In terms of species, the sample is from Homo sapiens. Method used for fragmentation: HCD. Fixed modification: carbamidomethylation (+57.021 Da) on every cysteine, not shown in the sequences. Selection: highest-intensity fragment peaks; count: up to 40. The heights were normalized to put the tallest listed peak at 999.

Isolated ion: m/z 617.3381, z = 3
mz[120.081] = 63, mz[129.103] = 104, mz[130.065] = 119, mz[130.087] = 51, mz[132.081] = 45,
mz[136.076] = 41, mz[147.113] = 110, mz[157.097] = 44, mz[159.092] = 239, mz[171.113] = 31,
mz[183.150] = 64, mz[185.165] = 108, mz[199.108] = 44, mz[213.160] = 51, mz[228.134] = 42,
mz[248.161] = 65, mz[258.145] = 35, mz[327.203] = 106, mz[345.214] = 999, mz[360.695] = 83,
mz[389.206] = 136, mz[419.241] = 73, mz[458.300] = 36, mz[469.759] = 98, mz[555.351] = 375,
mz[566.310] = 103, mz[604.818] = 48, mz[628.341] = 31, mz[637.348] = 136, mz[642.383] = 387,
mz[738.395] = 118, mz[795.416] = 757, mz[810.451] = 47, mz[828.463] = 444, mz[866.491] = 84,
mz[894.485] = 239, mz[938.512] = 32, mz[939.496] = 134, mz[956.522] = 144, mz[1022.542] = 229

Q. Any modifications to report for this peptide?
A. None to report.

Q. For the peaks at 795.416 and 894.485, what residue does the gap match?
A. Measured gap 99.069 versus residue mass 99.068: a match to valine (V).

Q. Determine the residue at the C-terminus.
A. Lysine, symbol K.

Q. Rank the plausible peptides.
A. RYVFATGVQWSPIPTK
Est. probability: 99%
Runners-up: nothing close

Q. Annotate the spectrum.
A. {"147.113": "y1", "248.161": "y2", "345.214": "y3", "458.300": "y4", "555.351": "y5", "642.383": "y6", "828.463": "y7", "956.522": "y8", "419.241": "b3", "566.310": "b4", "637.348": "b5", "738.395": "b6", "795.416": "b7", "894.485": "b8", "1022.542": "b9", "604.818": "b10²⁺", "129.103": "y1-H2O", "130.087": "y1-NH3", "327.203": "y3-H2O", "810.451": "y7-H2O", "938.512": "y8-H2O", "939.496": "y8-NH3", "469.759": "y8-H2O²⁺", "360.695": "b6-H2O²⁺", "389.206": "b7-H2O²⁺", "866.491": "a8", "157.097": "int GV", "171.113": "int PT-CO", "199.108": "int PT", "228.134": "int VQ", "258.145": "int TGV", "120.081": "F immonium", "136.076": "Y immonium", "159.092": "W immonium"}

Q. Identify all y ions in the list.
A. y1, y2, y3, y4, y5, y6, y7 and y8.